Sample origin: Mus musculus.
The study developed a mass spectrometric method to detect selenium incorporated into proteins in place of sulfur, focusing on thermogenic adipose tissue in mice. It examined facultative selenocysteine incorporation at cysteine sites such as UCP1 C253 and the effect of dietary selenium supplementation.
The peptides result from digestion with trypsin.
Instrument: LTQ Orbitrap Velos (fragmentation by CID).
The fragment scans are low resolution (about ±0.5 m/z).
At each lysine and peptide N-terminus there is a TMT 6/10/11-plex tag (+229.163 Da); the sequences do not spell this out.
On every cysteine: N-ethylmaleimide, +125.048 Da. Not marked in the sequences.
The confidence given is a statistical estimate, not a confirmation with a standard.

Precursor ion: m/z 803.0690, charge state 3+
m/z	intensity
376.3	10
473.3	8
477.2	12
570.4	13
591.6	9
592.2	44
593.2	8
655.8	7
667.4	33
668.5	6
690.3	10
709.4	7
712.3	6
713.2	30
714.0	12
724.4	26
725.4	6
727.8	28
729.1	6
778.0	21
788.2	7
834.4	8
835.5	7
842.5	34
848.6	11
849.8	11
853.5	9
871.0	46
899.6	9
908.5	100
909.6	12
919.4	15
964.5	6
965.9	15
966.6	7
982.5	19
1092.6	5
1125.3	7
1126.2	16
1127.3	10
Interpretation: EDIHD[Dehydrated]PTYQDEEGPPPK 30%; alternatively ED[Dehydrated]IHDPTYQDEEGPPPK 25%; alternatively EDIHDPT[Dehydrated]YQDEEGPPPK 20%; alternatively E[Dehydrated]DIHDPTYQDEEGPPPK 10%; alternatively something else 15%
These differ only in where the modification sits.
Species: Mus musculus
Measured neutral mass: 2406.185 Da
Ion assignments under the best match:
376.3	10	y1
473.3	8	y2
477.2	12	?
570.4	13	y3
591.6	9	?
592.2	44	b8²⁺
593.2	8	?
655.8	7	b9²⁺
667.4	33	y4
668.5	6	y4 isotope
690.3	10	?
709.4	7	?
712.3	6	?
713.2	30	b10²⁺
714.0	12	?
724.4	26	y5
725.4	6	y5 isotope
727.8	28	?
729.1	6	?
778.0	21	b11²⁺
788.2	7	?
834.4	8	?
835.5	7	?
842.5	34	y13²⁺ or b12²⁺
848.6	11	?
849.8	11	?
853.5	9	y6
871.0	46	b13²⁺
899.6	9	?
908.5	100	?
909.6	12	?
919.4	15	b14²⁺
964.5	6	y7-H2O
965.9	15	?
966.6	7	?
982.5	19	y7
1092.6	5	?
1125.3	7	?
1126.2	16	?
1127.3	10	?